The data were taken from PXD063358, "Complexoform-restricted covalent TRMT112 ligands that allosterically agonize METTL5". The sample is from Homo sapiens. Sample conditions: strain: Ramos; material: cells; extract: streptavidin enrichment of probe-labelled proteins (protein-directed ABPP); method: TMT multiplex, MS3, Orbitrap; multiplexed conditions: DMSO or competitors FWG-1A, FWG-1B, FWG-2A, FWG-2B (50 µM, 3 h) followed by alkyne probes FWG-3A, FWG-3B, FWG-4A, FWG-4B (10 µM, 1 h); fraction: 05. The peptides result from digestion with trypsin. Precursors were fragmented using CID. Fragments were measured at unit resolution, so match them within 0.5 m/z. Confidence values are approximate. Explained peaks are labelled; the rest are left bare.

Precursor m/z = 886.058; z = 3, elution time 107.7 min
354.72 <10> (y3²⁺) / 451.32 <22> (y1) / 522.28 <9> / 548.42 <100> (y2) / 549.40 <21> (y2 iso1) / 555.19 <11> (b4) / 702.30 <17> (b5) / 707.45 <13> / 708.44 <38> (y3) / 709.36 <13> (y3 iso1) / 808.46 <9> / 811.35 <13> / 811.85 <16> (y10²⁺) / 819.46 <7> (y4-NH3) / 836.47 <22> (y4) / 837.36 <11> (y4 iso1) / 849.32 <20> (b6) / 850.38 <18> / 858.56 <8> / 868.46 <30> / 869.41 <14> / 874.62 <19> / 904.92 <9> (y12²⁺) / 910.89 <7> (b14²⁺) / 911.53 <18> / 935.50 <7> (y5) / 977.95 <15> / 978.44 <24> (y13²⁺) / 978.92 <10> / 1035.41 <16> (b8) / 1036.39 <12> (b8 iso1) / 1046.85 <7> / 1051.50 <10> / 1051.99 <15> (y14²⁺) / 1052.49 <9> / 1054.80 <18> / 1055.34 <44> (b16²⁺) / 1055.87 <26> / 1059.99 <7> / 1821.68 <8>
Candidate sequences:
1) DM[+15.9949]EYFFGENWEEQVQC[+57.0215]PK[+304.2071] - very high
Formula: C112[13C]7H167N25[15N]2O38S2; Monoisotopic mass: 2655.1582 Da; Share of listed intensity explained: 63%; Cleavages seen: 9 of 17; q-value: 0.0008; Protein match: Heme oxygenase 2 (HMOX2, P30519); Location: 112-129; Taxon: Homo sapiens